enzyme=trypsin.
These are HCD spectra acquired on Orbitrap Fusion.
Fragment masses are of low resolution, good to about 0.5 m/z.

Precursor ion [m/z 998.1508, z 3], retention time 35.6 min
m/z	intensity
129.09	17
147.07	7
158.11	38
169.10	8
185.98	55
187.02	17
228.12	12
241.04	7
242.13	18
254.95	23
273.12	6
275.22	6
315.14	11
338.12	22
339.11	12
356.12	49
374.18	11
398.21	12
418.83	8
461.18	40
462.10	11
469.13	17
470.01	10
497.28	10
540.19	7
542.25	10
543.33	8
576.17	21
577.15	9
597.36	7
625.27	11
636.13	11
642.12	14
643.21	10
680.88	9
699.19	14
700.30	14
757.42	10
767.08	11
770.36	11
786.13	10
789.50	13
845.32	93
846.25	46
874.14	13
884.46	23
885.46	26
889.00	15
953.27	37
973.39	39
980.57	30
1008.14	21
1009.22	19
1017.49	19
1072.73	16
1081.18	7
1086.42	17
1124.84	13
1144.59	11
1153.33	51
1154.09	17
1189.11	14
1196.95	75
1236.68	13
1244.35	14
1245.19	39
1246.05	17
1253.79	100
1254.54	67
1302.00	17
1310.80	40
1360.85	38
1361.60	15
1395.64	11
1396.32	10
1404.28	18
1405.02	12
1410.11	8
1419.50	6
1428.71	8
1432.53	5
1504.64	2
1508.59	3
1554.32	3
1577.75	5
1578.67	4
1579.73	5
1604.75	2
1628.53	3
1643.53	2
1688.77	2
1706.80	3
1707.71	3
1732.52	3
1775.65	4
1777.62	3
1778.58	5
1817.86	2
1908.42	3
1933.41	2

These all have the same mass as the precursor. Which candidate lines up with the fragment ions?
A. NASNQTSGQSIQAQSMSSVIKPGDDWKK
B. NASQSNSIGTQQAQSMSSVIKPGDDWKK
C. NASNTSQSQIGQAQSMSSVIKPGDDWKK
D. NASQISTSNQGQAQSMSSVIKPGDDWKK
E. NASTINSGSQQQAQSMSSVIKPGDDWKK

E, which is NASTINSGSQQQAQSMSSVIKPGDDWKK.

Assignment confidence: almost certain
Peak annotations: y1 (147.07); a2 (158.11); b2-NH3 (169.10); b2 (185.98); b3-H2O (254.95); b3 (273.12); y2 (275.22); b4-H2O (356.12); b4 (374.18); y3 (461.18); y3 isotope (462.10); b5-H2O (469.13); y4 (576.17); y4 isotope (577.15); b14-H2O²⁺ (699.19); y14²⁺ (789.50); y7 (845.32); y7 isotope (846.25); y16²⁺ (889.00); y17²⁺ (953.27); y8 (973.39); y18-H2O²⁺ (1008.14); y18²⁺ (1017.49); y19²⁺ (1081.18); y9 (1086.42); y20²⁺ (1124.84); y21²⁺ (1153.33); y22²⁺ (1196.95); y23²⁺ (1253.79); y25²⁺ (1360.85); y26²⁺ (1404.28); y14 (1577.75); y14 isotope (1578.67); y15-NH3 (1688.77)